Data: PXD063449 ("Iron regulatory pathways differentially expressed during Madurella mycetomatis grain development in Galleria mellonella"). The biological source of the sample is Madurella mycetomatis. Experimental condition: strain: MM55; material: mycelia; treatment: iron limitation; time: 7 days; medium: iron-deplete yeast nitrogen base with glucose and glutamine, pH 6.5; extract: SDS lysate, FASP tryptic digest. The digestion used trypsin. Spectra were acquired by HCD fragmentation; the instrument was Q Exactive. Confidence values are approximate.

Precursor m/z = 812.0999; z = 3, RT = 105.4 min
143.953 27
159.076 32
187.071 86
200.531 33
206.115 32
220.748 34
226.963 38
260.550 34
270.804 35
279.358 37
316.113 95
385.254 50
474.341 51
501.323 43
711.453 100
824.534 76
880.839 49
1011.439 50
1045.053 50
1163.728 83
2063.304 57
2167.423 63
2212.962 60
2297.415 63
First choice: DAELASDDVEINPQLLVNLLPR
P(correct): 60%
Neutral mass: 2433.278 Da
Peak identities:
385.25 → y3
711.45 → y6
824.53 → y7
187.07 → b2
316.11 → b3
159.08 → a2